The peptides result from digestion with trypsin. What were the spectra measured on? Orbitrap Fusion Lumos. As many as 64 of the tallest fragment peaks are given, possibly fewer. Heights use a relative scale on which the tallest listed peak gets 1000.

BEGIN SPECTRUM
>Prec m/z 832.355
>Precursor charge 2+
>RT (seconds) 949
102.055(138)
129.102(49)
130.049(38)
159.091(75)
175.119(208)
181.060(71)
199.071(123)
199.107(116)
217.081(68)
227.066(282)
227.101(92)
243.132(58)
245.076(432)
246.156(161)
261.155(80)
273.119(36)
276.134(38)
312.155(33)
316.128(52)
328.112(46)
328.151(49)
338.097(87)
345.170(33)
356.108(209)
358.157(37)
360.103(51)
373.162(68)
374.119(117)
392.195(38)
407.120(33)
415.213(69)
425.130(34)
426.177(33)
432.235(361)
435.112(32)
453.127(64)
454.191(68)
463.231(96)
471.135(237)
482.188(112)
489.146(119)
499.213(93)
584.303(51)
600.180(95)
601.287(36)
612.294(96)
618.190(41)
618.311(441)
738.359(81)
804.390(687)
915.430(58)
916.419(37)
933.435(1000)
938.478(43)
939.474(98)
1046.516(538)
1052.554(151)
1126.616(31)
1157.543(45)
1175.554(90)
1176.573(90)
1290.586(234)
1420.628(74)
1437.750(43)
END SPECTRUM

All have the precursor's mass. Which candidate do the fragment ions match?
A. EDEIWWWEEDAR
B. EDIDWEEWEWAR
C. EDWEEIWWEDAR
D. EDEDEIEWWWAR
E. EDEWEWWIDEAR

Answer D: EDEDEIEWWWAR. Matched b and y ion counts: 5 for A, 5 for B, 3 for C, 13 for D and 5 for E.

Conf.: 0.99
Assigned peaks: y(1) (175.119) | y(2) (246.156) | y(3) (432.235) | y(4) (618.311) | y(5) (804.390) | y(6) (933.435) | y(7) (1046.516) | y(8) (1175.554) | y(9) (1290.586) | b(2) (245.076) | b(3) (374.119) | b(4) (489.146) | b(5) (618.190) | y(3)-NH3 (415.213) | y(4)-NH3 (601.287) | y(6)-H2O (915.430) | y(8)-H2O (1157.543) | b(2)-H2O (227.066) | b(3)-H2O (356.108) | b(4)-H2O (471.135) | b(5)-H2O (600.180) | a(1) (102.055) | a(2) (217.081) | internal EI (243.132) | internal EW (316.128) | internal DEI (358.157) | internal DED (360.103) | imm(W) (159.091)